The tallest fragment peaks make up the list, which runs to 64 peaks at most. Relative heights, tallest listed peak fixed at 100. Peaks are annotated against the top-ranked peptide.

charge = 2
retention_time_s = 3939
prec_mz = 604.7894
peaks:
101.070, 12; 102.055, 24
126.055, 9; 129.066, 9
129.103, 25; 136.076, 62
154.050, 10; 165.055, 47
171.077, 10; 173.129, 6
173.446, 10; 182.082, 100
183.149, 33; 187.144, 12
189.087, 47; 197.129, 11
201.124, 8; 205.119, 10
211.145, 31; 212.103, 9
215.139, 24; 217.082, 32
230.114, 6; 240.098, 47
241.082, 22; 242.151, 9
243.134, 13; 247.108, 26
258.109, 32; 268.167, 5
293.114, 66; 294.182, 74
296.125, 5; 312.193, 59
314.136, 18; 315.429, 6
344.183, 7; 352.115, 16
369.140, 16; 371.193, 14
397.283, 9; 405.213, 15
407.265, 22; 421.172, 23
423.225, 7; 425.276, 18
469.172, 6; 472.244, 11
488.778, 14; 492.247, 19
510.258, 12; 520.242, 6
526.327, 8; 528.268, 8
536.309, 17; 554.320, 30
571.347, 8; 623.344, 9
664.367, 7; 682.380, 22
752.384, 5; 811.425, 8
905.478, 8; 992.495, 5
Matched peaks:
ion	m/z
y1	182.082
internal PLT-H2O	294.182
y2-H2O	293.114
Y immonium	136.076
internal PLT	312.193
a2	189.087
b2	217.082
internal PLTLE	554.320
E immonium	102.055
y3-H2O	421.172
internal PLTLEQ	682.380
b3	314.136
internal PLTL	425.276
internal LEQ	371.193
Q immonium	101.070
b5-H2O	510.258
internal TLEQ	472.244
b6-H2O	623.344
b5	528.268
internal TLE	344.183
b7-H2O	752.384
y8	992.495
b3-H2O	296.125
Peptide call: SEPLTLEQEY 0.90
Molecular formula: C53H81N11O21; Calculated monoisotopic mass: 1207.5608 Da; Mass error: +2.8 ppm; Bonds covered: 4 of 9; From protein: Alpha/beta-tubulin-N-acetyltransferase 9 (NAT9, Q9BTE0); Protein's organism: Homo sapiens

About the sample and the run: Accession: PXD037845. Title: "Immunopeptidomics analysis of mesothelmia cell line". This one is from Homo sapiens. Note that the peptides were measured with no protease digestion. Analysis was carried out on Orbitrap Fusion.